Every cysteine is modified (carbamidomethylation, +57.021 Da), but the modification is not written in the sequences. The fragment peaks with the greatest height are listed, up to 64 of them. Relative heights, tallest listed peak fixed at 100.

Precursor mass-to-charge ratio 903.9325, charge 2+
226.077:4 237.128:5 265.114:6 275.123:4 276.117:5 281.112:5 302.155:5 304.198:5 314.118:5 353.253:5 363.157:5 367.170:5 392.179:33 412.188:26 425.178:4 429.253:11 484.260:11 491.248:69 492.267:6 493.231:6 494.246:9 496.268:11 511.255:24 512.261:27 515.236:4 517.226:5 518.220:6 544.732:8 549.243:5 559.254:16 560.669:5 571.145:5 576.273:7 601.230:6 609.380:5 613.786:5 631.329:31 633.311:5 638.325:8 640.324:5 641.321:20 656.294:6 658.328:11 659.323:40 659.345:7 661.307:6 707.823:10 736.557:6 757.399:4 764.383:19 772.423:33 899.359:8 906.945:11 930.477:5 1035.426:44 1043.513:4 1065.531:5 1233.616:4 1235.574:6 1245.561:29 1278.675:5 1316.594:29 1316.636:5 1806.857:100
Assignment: HHGETVCDVPLAPLFD - favoured
Neutral mass: 1805.850 Da
Identified fragments:
226.077 4 none
237.128 5 none
265.114 6 none
275.123 4 b2
276.117 5 none
281.112 5 y2
302.155 5 none
304.198 5 none
314.118 5 none
353.253 5 none
363.157 5 none
367.170 5 none
392.179 33 none
412.188 26 none
425.178 4 internal HGET
429.253 11 none
484.260 11 none
491.248 69 y4
492.267 6 none
493.231 6 none
494.246 9 none
496.268 11 none
511.255 24 none
512.261 27 none
515.236 4 none
517.226 5 none
518.220 6 b9^2
544.732 8 none
549.243 5 none
559.254 16 none
560.669 5 none
571.145 5 none
576.273 7 none
601.230 6 none
609.380 5 none
613.786 5 none
631.329 31 none
633.311 5 a6
638.325 8 none
640.324 5 none
641.321 20 none
656.294 6 none
658.328 11 none
659.323 40 none
659.345 7 none
661.307 6 b6
707.823 10 none
736.557 6 none
757.399 4 none
764.383 19 none
772.423 33 y7
899.359 8 none
906.945 11 none
930.477 5 none
1035.426 44 b9
1043.513 4 none
1065.531 5 none
1233.616 4 none
1235.574 6 none
1245.561 29 b11
1278.675 5 none
1316.594 29 b12
1316.636 5 none
1806.857 100 none

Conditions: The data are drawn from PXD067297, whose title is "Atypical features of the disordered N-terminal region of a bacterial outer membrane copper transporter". Sample: Caulobacter vibrioides NA1000. Protease for the digest: trypsin. The spectra were recorded on timsTOF Pro.